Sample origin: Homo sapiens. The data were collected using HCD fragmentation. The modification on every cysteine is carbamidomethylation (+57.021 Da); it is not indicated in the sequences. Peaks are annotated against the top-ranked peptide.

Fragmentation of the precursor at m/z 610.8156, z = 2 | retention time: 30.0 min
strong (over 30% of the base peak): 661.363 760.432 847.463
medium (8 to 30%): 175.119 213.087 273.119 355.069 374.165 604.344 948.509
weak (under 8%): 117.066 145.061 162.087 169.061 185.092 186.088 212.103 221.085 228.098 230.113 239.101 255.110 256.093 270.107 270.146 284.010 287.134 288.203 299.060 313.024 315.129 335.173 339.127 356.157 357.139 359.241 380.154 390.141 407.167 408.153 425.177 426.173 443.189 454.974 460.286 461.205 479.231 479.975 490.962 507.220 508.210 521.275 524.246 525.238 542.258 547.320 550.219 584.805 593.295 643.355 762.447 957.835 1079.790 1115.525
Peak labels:
175.12,y1 +R
288.20,y2 +L
359.24,y3 +A
460.29,y4 +T
547.32,y5 +S
604.34,y6 +G
661.36,y7 +G
760.43,y8 +V
847.46,y9 +S
948.51,y10 +T
145.06,b2 +SG
273.12,b3 +Q
374.17,b4 +T
461.21,b5 +S
643.36,y7-H2O
255.11,b3-H2O
256.09,b3-NH3
356.16,b4-H2O
357.14,b4-NH3
443.19,b5-H2O
542.26,b6-H2O
117.07,a2
186.09,int. GQ
212.10,int. QT-H2O
230.11,int. QT
287.13,int. GQT
Assignment: SGQTSVGGSTALR, probability 99%
Mods: none | Share of listed intensity explained: 73% | Cleavages seen: 11 of 12 | Protein match: V-set and immunoglobulin domain-containing protein 2 (VSIG2, Q96IQ7) | Position in protein: 153-165 | Order taken from the database: S1-G2